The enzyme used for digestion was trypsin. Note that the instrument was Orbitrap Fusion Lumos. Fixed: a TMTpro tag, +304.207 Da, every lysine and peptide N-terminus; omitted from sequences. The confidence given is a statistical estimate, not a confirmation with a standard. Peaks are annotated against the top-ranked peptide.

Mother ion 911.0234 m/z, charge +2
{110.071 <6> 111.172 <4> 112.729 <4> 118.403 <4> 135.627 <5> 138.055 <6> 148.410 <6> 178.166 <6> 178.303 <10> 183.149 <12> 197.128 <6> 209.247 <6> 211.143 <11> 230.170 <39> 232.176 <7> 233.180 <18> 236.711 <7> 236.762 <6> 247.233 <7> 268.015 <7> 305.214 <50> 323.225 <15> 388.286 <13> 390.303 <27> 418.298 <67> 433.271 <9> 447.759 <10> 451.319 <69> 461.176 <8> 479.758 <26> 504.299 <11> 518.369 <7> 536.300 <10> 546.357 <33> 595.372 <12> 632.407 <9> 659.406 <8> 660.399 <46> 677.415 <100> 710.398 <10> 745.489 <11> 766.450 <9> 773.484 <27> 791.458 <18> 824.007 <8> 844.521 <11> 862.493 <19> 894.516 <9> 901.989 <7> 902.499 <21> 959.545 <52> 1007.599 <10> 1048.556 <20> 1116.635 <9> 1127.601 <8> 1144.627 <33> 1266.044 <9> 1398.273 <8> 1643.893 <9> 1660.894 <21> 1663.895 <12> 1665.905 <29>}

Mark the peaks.
- y1+, 451.319
- y3+, 677.415
- y4+, 791.458
- y5+, 862.493
- y7+, 1048.556
- b1+, 418.298
- b2+, 546.357
- b3+, 660.399
- b4+, 773.484
- b5+, 844.521
- b6+, 959.545
- b8+, 1144.627
- y3-H2O+, 659.406
- b8-NH3+, 1127.601
- a1+, 390.303
- a3+, 632.407
- a4+, 745.489
- a8+, 1116.635
- prec-NH3++, 902.499
- whole tag, 305.214

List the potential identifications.
- LQNIADANPEK, high, 99%

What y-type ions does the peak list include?
y1, y3, y4, y5 and y7.

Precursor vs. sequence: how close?
Calc. m/z 911.0217, error +1.8 ppm.

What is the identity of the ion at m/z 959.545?
m/z 959.545 is assigned as b6+, that is, the first 6 residues (LQNIAD), charge 1+.

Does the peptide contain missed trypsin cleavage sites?
The peptide contains none.